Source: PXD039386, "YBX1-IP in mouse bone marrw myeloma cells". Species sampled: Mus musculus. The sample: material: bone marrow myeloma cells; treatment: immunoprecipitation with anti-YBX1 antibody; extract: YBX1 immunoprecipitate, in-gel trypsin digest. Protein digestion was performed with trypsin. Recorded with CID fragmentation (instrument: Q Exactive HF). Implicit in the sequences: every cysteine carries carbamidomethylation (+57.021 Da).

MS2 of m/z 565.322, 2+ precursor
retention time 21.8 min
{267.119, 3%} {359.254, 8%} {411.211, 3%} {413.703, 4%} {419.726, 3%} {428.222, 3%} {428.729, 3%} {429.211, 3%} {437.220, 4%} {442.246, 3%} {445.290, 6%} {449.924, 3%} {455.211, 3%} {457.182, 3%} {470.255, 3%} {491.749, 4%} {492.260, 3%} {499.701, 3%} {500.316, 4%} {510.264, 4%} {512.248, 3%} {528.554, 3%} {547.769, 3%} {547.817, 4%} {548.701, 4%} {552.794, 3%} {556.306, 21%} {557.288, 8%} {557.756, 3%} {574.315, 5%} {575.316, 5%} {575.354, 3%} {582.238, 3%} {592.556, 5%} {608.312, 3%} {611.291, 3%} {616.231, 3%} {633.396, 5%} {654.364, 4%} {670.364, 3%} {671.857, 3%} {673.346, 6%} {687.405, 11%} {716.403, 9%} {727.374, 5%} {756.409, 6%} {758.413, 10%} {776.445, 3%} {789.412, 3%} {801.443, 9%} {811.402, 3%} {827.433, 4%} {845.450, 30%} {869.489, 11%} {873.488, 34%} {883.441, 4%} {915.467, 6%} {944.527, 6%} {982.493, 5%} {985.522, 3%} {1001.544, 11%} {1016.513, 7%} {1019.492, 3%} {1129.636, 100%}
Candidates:
1. KQWLEALGGK - firm, 99%
Modifications: none | Calculated monoisotopic mass: 1128.6291 Da | Matched intensity: 48% | Backbone bonds with an ion: 7 of 9 | Protein's organism: Mus musculus | Neutral mass: 1128.629 Da
Peak labels:
428.73 → y8-NH3++
429.21 → internal WLE
492.26 → b9++
556.31 → precursor-H2O++
557.29 → y6-NH3
574.32 → y6
670.36 → y7-NH3
687.41 → y7
756.41 → b6
869.49 → b7
873.49 → y8
1001.54 → y9
1129.64 → precursor